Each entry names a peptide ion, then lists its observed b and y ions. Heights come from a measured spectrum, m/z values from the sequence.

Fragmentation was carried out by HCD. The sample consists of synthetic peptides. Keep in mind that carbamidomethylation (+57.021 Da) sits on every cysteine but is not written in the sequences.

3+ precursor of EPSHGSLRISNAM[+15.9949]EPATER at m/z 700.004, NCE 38
175.119|38 [y1]
227.103|2 [b2]
287.153|14 [y5++]
405.209|9 [y3]
476.246|9 [y4]
573.299|100 [y5]
702.342|20 [y6]
752.383|5 [y13++]
824.410|10 [y15++]
892.939|13 [y16++]
936.455|3 [y17++]
1121.489|3 [y10]

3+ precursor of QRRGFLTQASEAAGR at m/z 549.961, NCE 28
175.119|35 [y1]
221.138|21 [b3++]
249.648|9 [b4++]
303.178|13 [y3]
374.215|67 [y4]
379.725|16 [b6++]
395.196|9 [y8++]
430.248|21 [b7++]
494.278|20 [b8++]
503.257|23 [y5]
590.289|82 [y6]
637.834|100 [b11++]
661.326|66 [y7]
673.352|42 [b12++]
682.357|12 [y13++]
708.871|43 [b13++]
737.381|48 [b14++]
789.385|26 [y8]
890.433|20 [y9]

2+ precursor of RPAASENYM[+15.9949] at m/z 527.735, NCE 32
166.053|100 [y1]
254.161|4 [b2]
306.659|1 [b6++]
325.198|3 [b3]
329.117|30 [y2]
363.680|3 [b7++]
396.235|12 [b4]
443.159|2 [y3]
445.212|2 [b8++]
483.267|9 [b5]
612.310|27 [b6]
726.353|77 [b7]
889.416|39 [b8]

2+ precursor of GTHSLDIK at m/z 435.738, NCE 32
147.113|60 [y1]
159.076|3 [b2]
260.197|100 [y2]
296.135|19 [b3]
306.143|1 [b6++]
356.703|18 [y6++]
375.224|4 [y3]
383.167|13 [b4]
407.227|2 [y7++]
488.308|4 [y4]
496.251|4 [b5]
575.340|21 [y5]
611.278|39 [b6]
712.399|8 [y6]
724.362|2 [b7]

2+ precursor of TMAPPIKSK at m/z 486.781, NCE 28
147.113|100 [y1]
233.095|66 [b2]
304.133|26 [b3]
335.218|37 [y6++]
370.737|17 [y7++]
572.377|21 [y5]
669.429|93 [y6]
740.466|68 [y7]
826.449|32 [b8]

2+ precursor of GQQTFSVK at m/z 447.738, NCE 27
147.113|14 [y1]
186.087|49 [b2]
246.181|6 [y2]
291.168|1 [y5++]
314.146|4 [b3]
333.213|21 [y3]
355.198|2 [y6++]
415.194|2 [b4]
419.227|1 [y7++]
480.282|17 [y4]
581.329|43 [y5]
709.388|100 [y6]

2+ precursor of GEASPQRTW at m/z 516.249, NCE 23
187.071|30 [b2]
205.097|7 [y1]
258.108|21 [b3]
306.145|6 [y2]
344.182|35 [y5++]
345.140|34 [b4]
363.680|1 [b7++]
387.698|14 [y6++]
414.204|8 [b8++]
423.217|12 [y7++]
442.193|1 [b5]
462.246|6 [y3]
487.738|1 [y8++]
570.252|2 [b6]
590.305|4 [y4]
687.357|100 [y5]
726.353|6 [b7]
774.389|30 [y6]
827.401|10 [b8]
845.426|27 [y7]

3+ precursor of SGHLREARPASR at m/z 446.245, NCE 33
145.061|4 [b2]
175.119|22 [y1]
215.624|8 [y4++]
276.156|2 [b5++]
282.120|12 [b3]
329.193|100 [y6++]
376.196|3 [b7++]
393.714|5 [y7++]
395.204|5 [b4]
430.241|39 [y4]
454.246|23 [b8++]
502.773|2 [b9++]
528.307|2 [y9++]
538.291|4 [b10++]
581.807|6 [b11++]
680.347|30 [b6]
751.385|3 [b7]

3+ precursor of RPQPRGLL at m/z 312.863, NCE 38
132.102|41 [y1]
191.614|4 [b3++]
254.161|100 [b2]
318.190|77 [b5++]
346.701|21 [b6++]
382.220|22 [b3]
479.272|9 [b4]
555.361|8 [y5]

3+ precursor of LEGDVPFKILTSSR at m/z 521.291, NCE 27
175.119|1 [y1]
225.619|1 [y4++]
243.134|20 [b2]
262.151|1 [y2]
282.161|1 [y5++]
300.155|1 [b3]
338.703|1 [y6++]
349.183|2 [y3]
402.751|2 [y7++]
415.182|2 [b4]
443.737|1 [b8++]
450.231|8 [y4]
476.285|1 [y8++]
500.279|1 [b9++]
514.251|1 [b5]
524.811|27 [y9++]
556.821|1 [b10++]
563.315|7 [y5]
574.345|21 [y10++]
611.304|1 [b6]
631.859|2 [y11++]
660.370|100 [y12++]
676.399|7 [y6]
724.891|48 [y13++]
758.372|1 [b7]
804.494|2 [y7]
886.467|1 [b8]
951.562|1 [y8]
999.551|1 [b9]
1048.615|4 [y9]

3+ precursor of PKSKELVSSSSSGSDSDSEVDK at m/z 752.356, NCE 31
147.113|17 [y1]
226.155|28 [b2]
262.140|38 [y2]
313.187|7 [b3]
342.208|9 [b6++]
361.208|29 [y3]
391.742|22 [b7++]
435.258|22 [b8++]
478.774|16 [b9++]
490.251|6 [y4]
522.290|19 [b10++]
563.231|8 [y11++]
565.806|7 [b11++]
570.325|9 [b5]
577.283|45 [y5]
606.747|9 [y12++]
609.322|7 [b12++]
637.833|7 [b13++]
681.349|7 [b14++]
683.409|17 [b6]
692.310|23 [y6]
738.862|13 [b15++]
779.342|53 [y7]
782.477|52 [b7]
869.509|31 [b8]
894.369|48 [y8]
956.541|23 [b9]
981.401|50 [y9]
1038.422|100 [y10]
1043.573|13 [b10]
1079.503|12 [y21++]
1125.454|75 [y11]
1130.605|12 [b11]
1212.486|46 [y12]
1299.518|13 [y13]
1386.550|10 [y14]
1473.582|10 [y15]

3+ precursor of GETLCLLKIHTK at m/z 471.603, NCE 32
147.113|97 [y1]
187.071|86 [b2]
248.160|50 [y2]
288.119|8 [b3]
313.703|5 [y5++]
370.245|7 [y6++]
385.219|41 [y3]
426.787|6 [y7++]
498.303|49 [y4]
506.802|100 [y8++]
583.324|5 [b10++]
613.868|76 [y10++]
626.398|36 [y5]
739.482|43 [y6]
852.567|26 [y7]
1012.597|39 [y8]

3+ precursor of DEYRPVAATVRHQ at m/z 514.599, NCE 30
147.076|33 [y1]
220.622|1 [y3++]
245.077|30 [b2]
270.156|8 [y4++]
282.624|9 [b4++]
284.135|11 [y2]
320.680|32 [y5++]
331.151|16 [b5++]
356.198|29 [y6++]
380.685|11 [b6++]
391.717|13 [y7++]
408.140|1 [b3]
416.203|18 [b7++]
440.236|29 [y3]
451.722|10 [b8++]
489.778|7 [y9++]
502.246|4 [b9++]
539.305|49 [y4]
564.241|27 [b4]
567.828|17 [y10++]
629.831|35 [b11++]
640.353|88 [y5]
649.360|100 [y11++]
661.294|2 [b5]
698.360|52 [b12++]
711.390|47 [y6]
713.881|9 [y12++]
760.362|32 [b6]
782.427|24 [y7]
831.400|47 [b7]
881.495|2 [y8]
902.437|22 [b8]
978.548|4 [y9]
1003.484|6 [b9]
1258.654|1 [b11]

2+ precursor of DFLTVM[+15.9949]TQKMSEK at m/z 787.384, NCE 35
147.113|73 [y1]
263.103|100 [b2]
276.155|7 [y2]
363.187|22 [y3]
376.187|26 [b3]
477.234|21 [b4]
494.228|18 [y4]
499.736|9 [y8++]
549.270|13 [y9++]
599.794|17 [y10++]
622.323|17 [y5]
656.336|14 [y11++]
750.381|11 [y6]
851.429|23 [y7]
998.465|27 [y8]
1097.533|12 [y9]
1198.581|15 [y10]